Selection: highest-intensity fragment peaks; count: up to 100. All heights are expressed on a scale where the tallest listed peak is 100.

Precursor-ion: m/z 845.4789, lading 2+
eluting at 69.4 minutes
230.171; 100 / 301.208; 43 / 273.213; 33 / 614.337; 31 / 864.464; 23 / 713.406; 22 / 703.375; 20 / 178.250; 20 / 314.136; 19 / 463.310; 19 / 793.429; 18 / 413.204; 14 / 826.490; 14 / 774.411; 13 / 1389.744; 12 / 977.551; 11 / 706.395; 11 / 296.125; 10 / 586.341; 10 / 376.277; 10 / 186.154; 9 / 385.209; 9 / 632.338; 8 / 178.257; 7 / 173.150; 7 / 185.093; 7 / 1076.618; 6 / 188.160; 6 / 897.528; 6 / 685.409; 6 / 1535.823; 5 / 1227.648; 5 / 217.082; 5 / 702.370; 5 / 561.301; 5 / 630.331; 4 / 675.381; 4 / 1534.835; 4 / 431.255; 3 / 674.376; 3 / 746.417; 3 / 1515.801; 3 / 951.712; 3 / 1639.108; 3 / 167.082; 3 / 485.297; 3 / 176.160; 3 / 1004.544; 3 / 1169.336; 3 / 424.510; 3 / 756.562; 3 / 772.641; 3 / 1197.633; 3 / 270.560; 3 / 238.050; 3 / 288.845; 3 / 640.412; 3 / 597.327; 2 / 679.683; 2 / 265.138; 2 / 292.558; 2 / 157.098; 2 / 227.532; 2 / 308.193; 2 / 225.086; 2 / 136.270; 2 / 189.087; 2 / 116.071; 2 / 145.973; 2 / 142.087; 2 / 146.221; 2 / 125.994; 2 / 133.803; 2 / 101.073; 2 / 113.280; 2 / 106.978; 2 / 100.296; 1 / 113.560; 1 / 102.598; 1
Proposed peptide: [+229.1629]-APSEVIASNESK[+229.1629] (99%)
Modified residues: a TMT 6/10/11-plex tag on the N-terminus and a TMT 6/10/11-plex tag on K12
Theoretical neutral mass: 1688.9351 Da
Mass error: +4.8 ppm
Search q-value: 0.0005
Organism: Desulfitobacterium hafniense
Measured neutral mass: 1688.943 Da
Order not fixed by the main ion series: P2-S3, N9-E10
Peak annotations: 157.098 = internal-PS-28, 167.082 = internal-PS-18, 185.093 = internal-PS, 189.087 = internal-SE-28, 217.082 = internal-SE, 230.171 = tag ion, 273.213 = a1, 296.125 = internal-PSE-18, 301.208 = b1, 314.136 = internal-PSE, 376.277 = y1, 413.204 = internal-PSEV, 463.310 = y2, 485.297 = b3, 586.341 = a4, 597.327 = internal-PSEVIA, 614.337 = b4, 685.409 = a5, 706.395 = y4, 713.406 = b5, 793.429 = y5, 826.490 = b6, 864.464 = y6, 897.528 = b7, 977.551 = y7, 1076.618 = y8, 1227.648 = b10, 1389.744 = y11

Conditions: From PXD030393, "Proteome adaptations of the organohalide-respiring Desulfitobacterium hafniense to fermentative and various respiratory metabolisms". Biological source: Desulfitobacterium hafniense DCB-2. Conditions of this sample: strain: DCB-2; material: cells; extract: OFF-Gel peptide fraction; fraction: 02. Proteins were digested with trypsin. Tandem mass spectra were obtained on Orbitrap Fusion Lumos by means of HCD fragmentation.